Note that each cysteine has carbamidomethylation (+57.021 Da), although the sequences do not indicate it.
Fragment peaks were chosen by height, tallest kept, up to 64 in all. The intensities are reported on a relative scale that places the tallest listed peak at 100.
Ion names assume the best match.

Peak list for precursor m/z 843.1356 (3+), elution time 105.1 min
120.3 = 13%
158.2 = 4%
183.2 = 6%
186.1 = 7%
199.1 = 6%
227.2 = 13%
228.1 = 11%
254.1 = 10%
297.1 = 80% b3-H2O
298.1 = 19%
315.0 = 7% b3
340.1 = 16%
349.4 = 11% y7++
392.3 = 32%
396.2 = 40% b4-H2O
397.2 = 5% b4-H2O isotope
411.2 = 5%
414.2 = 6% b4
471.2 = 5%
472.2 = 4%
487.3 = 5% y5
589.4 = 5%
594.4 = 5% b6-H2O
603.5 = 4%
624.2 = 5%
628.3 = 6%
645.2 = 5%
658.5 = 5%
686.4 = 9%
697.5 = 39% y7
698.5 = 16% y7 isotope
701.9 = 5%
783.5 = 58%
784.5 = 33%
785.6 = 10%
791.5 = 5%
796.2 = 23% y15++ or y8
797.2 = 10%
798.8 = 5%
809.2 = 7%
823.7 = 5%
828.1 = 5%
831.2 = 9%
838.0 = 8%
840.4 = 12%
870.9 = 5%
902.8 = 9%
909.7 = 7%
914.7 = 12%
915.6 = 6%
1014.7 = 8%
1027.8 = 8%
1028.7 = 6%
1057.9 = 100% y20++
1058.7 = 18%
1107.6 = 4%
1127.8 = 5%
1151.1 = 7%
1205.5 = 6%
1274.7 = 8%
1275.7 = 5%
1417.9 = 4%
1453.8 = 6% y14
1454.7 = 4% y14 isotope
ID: (carb)-AISVPTLVLHGEDDQIVPIVAAAR
Est. probability: 0.40
Alternative assignments: something else (0.60)

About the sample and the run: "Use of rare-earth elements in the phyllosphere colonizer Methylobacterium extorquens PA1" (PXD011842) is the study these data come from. The sample originates from Methylorubrum extorquens PA1. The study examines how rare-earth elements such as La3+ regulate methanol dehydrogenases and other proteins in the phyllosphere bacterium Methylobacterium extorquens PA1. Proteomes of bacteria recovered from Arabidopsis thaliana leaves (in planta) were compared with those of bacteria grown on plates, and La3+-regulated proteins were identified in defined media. Sample conditions: strain: PA1; material: bacterial cells; setting: in planta (Arabidopsis thaliana phyllosphere). The proteins had been digested by trypsin. Peptides were fragmented with HCD and the spectra were recorded on Orbitrap Fusion. Expect fragment mass errors of up to 0.5 m/z.